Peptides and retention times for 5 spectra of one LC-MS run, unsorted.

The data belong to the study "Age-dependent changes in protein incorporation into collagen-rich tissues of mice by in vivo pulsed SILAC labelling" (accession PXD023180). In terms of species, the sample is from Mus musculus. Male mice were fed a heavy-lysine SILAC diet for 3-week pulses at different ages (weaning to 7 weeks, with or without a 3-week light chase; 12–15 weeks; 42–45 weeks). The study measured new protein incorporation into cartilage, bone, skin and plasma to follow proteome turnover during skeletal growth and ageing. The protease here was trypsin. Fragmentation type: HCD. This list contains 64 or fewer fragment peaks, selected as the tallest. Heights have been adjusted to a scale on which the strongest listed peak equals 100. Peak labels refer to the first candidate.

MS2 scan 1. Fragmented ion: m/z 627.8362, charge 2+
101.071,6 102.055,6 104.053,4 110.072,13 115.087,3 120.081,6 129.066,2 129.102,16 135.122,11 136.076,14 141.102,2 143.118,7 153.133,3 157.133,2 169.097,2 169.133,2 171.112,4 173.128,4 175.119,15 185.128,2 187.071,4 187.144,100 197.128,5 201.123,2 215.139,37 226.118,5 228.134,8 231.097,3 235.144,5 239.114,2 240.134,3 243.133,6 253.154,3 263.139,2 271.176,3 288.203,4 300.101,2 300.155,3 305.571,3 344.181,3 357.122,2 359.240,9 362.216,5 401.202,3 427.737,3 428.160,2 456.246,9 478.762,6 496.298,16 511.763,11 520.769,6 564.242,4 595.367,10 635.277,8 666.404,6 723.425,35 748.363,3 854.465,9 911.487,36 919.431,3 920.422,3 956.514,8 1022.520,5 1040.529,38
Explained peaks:
175.119 y1
288.203 y2
359.240 y3
496.298 y4
595.367 y5
666.404 y6
723.425 y7
362.216 y7^2+
854.465 y8
427.737 y8^2+
911.487 y9
456.246 y9^2+
1040.529 y10
520.769 y10^2+
215.139 b2
344.181 b3
401.202 b4
271.176 y2-NH3
1022.520 y10-H2O
511.763 y10-H2O^2+
197.128 b2-H2O
187.144 a2
101.071 internal GA-CO
129.066 internal GA
143.118 internal AV-CO
157.133 internal AL-CO
171.112 internal AV
185.128 internal AL
187.071 internal EG
228.134 internal GAV
243.133 internal LE
300.155 internal LEG
102.055 imm(E)
104.053 imm(M)
110.072 imm(H)
Peptide call: TLEGMGAVHALR [99%]
Retention time: 35.6 min

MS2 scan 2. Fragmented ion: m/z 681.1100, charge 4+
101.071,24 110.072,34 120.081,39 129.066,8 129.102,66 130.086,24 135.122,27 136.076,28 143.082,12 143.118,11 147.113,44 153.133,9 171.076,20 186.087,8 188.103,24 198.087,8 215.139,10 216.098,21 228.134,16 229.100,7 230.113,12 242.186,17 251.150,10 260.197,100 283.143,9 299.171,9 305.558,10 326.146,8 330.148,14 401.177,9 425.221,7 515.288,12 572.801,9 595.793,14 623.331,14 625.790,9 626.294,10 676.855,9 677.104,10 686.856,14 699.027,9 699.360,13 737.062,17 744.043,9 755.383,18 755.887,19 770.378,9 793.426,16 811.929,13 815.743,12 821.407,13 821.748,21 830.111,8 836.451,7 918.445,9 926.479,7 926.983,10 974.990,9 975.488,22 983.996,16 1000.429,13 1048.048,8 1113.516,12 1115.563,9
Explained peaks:
147.113 y1
260.197 y2
515.288 y9^2+
572.801 y10^2+
686.856 y12^2+
755.383 y13^2+
811.929 y14^2+
926.479 y16^2+
983.996 y17^2+
1048.048 y18^2+
699.027 y18^3+
793.426 y21^3+
216.098 b2
401.177 b4
821.407 b22^3+
129.102 y1-H2O
130.086 y1-NH3
242.186 y2-H2O
974.990 y17-H2O^2+
975.488 y17-NH3^2+
198.087 b2-H2O
326.146 b3-H2O
188.103 a2
676.855 prec-NH3^4+
186.087 internal QG
230.113 internal TQ
251.150 internal LH
299.171 internal QGI
101.071 imm(Q)
110.072 imm(H)
677.104 prec-NH3^4+ 13C
699.360 y18^3+ 13C
755.887 y13^2+ 13C
821.748 b22^3+ 13C
926.983 y16^2+ 13C
Peptide call: NTQGILKDTQLHLDDALRGQEDLK [99%]
Retention time: 46.4 min

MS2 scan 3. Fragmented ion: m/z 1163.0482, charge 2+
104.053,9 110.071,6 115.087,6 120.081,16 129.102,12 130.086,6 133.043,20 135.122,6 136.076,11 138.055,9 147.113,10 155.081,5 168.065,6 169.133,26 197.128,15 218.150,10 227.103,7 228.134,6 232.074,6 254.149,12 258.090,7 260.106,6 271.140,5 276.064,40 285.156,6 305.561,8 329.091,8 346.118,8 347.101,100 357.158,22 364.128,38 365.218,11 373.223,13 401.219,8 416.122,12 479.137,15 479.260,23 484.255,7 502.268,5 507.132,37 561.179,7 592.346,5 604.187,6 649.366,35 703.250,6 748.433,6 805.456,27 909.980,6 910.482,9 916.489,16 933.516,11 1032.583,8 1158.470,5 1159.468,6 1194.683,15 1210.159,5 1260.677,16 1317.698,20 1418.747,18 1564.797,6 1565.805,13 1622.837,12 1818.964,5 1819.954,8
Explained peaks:
147.113 y1
218.150 y2
365.218 y3
479.260 y4
592.346 y5
649.366 y6
748.433 y7
805.456 y8
933.516 y9
1032.583 y10
1260.677 y12
1317.698 y13
1418.747 y14
1565.805 y15
1622.837 y16
1818.964 y18
909.980 y18^2+
276.064 b2
347.101 b3
507.132 b4
604.187 b5
703.250 b6
129.102 y1-H2O
130.086 y1-NH3
916.489 y9-NH3
329.091 b3-H2O
133.043 a1
479.137 a4
155.081 internal GP
169.133 internal PV-CO
197.128 internal PV
228.134 internal VQ
232.074 internal AC[Carbamidomethyl]
254.149 internal PVG
258.090 internal C[Carbamidomethyl]P
285.156 internal VQG
357.158 internal C[Carbamidomethyl]PV
401.219 internal PVGF
502.268 internal PVGFT
104.053 imm(M)
120.081 imm(F)
910.482 y18^2+ 13C
1819.954 y18 13C
Peptide call: C[Carbamidomethyl]DAC[Carbamidomethyl]PVGFTGPMVQGVGINFAK [99%]
Retention time: 60.1 min

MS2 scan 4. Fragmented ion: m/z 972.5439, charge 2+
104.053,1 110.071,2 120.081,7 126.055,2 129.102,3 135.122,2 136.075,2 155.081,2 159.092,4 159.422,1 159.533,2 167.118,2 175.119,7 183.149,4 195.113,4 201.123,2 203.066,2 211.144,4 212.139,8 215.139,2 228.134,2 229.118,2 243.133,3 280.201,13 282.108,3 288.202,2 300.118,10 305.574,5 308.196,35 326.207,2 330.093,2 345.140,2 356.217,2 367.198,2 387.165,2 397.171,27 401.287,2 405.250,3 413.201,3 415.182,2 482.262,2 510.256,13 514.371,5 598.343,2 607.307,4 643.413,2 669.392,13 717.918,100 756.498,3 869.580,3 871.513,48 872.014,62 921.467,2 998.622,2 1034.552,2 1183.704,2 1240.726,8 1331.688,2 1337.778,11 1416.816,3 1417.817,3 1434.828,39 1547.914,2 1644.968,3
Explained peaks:
175.119 y1
288.202 y2
401.287 y3
514.371 y4
643.413 y5
756.498 y6
869.580 y7
998.622 y8
1183.704 y10
1240.726 y11
1337.778 y12
669.392 y12^2+
1434.828 y13
717.918 y13^2+
1547.914 y14
1644.968 y15
871.513 y16^2+
203.066 b2
300.118 b3
397.171 b4
510.256 b5
607.307 b6
1416.816 y13-H2O
282.108 b3-H2O
482.262 a5
155.081 internal PG
167.118 internal PP-CO
183.149 internal PL-CO
195.113 internal PP
211.144 internal PL
215.139 internal EL-CO
243.133 internal EL
308.196 internal PPL
356.217 internal ELL
405.250 internal PPLP
872.014 y16^2+ 13C
1417.817 y13-H2O 13C
Peptide call: SDPPLPPGGQELLELLLR [99%]
Retention time: 78.6 min

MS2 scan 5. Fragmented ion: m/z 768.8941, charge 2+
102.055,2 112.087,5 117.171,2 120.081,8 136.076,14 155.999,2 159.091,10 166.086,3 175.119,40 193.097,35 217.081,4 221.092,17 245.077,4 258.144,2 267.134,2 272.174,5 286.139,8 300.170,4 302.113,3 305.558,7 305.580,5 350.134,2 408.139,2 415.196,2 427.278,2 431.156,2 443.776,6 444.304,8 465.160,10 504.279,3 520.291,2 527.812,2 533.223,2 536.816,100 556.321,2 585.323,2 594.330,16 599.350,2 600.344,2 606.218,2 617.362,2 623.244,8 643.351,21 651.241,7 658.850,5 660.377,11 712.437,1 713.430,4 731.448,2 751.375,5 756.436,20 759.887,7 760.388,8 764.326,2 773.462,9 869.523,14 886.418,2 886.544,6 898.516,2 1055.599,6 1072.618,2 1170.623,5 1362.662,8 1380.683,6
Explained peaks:
175.119 y1
444.304 y3
660.377 y5
773.462 y6
886.544 y7
443.776 y7^2+
1072.618 y8
536.816 y8^2+
594.330 y9^2+
658.850 y10^2+
221.092 b2
350.134 b3
465.160 b4
651.241 b5
764.326 b6
1362.662 b11
427.278 y3-NH3
556.321 y4-NH3
643.351 y5-NH3
756.436 y6-NH3
869.523 y7-NH3
1055.599 y8-NH3
527.812 y8-H2O^2+
1170.623 y9-NH3
585.323 y9-H2O^2+
193.097 a2
623.244 a5
759.887 prec-H2O^2+
217.081 internal SE
245.077 internal ED
272.174 internal WL-CO
300.170 internal WL
302.113 internal DW
408.139 internal YED
415.196 internal DWL
431.156 internal EDW
102.055 imm(E)
112.087 imm(R-NH3)
136.076 imm(Y)
159.091 imm(W)
760.388 prec-H2O^2+ 13C
Peptide call: GYEDWLLSEIRR [99%]
Retention time: 56.9 min